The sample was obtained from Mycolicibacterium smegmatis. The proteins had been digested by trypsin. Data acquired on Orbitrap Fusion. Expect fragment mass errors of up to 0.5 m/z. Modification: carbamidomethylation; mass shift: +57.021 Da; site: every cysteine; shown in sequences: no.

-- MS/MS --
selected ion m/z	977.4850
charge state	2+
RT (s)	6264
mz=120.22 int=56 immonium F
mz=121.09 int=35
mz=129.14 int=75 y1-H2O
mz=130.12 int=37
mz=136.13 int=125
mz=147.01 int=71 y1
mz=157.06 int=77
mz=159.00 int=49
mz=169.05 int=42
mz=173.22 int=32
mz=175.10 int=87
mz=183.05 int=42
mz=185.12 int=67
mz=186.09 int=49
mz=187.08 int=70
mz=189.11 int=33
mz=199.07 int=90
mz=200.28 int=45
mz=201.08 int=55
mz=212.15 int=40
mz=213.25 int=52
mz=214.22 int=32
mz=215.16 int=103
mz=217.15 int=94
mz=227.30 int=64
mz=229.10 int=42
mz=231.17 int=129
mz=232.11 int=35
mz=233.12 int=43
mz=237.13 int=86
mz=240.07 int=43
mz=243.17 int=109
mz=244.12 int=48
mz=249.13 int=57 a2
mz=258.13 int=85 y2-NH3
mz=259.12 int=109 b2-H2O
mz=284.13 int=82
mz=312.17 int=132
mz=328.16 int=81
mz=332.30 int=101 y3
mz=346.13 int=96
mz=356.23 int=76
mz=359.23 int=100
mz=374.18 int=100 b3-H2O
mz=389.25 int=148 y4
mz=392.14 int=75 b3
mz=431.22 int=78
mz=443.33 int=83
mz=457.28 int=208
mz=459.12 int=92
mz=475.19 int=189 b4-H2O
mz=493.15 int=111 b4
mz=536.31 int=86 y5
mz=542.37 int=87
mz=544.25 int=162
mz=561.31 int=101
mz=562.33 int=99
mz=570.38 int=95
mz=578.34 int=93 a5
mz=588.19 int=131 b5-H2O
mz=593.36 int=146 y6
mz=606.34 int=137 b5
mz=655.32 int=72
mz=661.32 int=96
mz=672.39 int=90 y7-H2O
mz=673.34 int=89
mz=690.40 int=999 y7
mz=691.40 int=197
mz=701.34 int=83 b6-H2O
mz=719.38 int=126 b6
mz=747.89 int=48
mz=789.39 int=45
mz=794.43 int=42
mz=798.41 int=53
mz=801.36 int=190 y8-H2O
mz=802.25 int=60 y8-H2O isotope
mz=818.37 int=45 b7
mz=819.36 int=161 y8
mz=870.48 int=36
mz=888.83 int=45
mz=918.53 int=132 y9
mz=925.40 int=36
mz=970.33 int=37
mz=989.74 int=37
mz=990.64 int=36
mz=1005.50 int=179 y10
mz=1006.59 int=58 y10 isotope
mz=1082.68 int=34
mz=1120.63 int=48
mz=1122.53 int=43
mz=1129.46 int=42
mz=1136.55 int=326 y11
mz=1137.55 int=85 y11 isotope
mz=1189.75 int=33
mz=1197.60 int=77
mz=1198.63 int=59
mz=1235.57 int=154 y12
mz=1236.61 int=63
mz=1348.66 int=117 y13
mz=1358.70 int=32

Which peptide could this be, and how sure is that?
#1 EFDTLLVMSVEPGFGGQK, 99%

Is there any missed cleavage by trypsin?
It has none.

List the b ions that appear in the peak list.
b3, b4, b5, b6 and b7.